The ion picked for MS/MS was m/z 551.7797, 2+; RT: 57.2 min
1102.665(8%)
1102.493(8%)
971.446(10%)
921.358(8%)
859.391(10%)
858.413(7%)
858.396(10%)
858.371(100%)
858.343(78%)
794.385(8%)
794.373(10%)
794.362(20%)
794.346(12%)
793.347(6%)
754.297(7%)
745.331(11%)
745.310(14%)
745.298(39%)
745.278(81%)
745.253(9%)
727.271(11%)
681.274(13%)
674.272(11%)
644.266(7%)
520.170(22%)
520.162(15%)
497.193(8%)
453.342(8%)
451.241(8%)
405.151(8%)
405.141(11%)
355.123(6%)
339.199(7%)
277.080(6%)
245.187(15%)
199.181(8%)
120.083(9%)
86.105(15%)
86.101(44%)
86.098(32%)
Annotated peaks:
mz,ion
245.187,y2 +LL
277.080,b2 +M[Oxidation]E
405.141,b3 +Q
520.170,b4 +D
745.278,b7 +PGA
858.371,b8 +L
971.446,b9 +L
681.274,b7-CH4SO
727.271,b7-H2O
794.362,b8-CH4SO
339.199,internal PGAL
86.098,imm. L/I
Suggested sequence: M[Oxidation]EQDPGALLL
Confidence in the match: confident
Formula: C47H79N11O17S
Backbone bonds with an ion: 6 of 9
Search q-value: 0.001
Protein's organism: Homo sapiens
Order not fixed by the main ion series: M1-E2, P5-A7

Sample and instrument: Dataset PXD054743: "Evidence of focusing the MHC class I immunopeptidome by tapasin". The biological source of the sample is Homo sapiens. The sample: strain: LCL 721.220; material: B-lymphoblast cell line; genotype: HLA-B*44:05 W147A mutant with tapasin; extract: MHC class I immunoaffinity purified peptides, acid eluted; fraction: 4. The peptides were not produced by a protease digestion step. Instrument | TripleTOF 5600.